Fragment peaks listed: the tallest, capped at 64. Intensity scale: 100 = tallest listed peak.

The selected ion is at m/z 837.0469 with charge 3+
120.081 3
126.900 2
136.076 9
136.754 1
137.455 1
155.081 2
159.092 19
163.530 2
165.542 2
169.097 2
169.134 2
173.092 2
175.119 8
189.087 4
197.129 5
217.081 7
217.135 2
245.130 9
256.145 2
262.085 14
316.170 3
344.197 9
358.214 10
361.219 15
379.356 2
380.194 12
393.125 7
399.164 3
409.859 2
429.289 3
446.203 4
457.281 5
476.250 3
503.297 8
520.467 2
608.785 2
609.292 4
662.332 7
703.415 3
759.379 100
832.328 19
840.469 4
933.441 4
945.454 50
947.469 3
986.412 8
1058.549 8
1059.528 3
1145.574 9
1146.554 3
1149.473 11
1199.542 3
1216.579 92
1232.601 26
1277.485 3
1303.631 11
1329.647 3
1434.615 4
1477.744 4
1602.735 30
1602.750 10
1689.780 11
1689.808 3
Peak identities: 175.119 -> y1 | 361.219 -> y3 | 476.250 -> y4 | 662.332 -> y5 | 759.379 -> y6 | 380.194 -> y6 2+ | 945.454 -> y7 | 1058.549 -> y8 | 1145.574 -> y9 | 1232.601 -> y10 | 217.081 -> b2 | 832.328 -> b7 | 986.412 -> b9 | 1149.473 -> b10 | 344.197 -> y3-NH3 | 189.087 -> a2 | 155.081 -> int. PG | 399.164 -> int. PWD | 446.203 -> int. PGYQ | 136.076 -> Imm-Y | 159.092 -> Imm-W
Top hit: SEDENKEPGYQSSLWPWDSVR [99%]
Modified residues: none | Theoretical neutral mass: 2508.1193 Da | Intensity explained: 53% | Backbone bonds with an ion: 13 of 20 | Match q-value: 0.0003 | Observed mass: 2508.119 Da | Residues whose order the peaks leave open: S1-E2, D3-E7, P8-G9, S19-V20

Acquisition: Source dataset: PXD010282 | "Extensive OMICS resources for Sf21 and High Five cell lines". Organisms in this study: Spodoptera frugiperda and Trichoplusia ni. The sample: strain: High Five; material: cells; extract: tryptic peptides, high pH reversed-phase prefractionated; method: MaxQuant Andromeda peak list, HCD FTMS. Enzyme used for proteolysis: trypsin. The peak lists were processed by MaxQuant, which moves fragments of known charge to their 1+ m/z.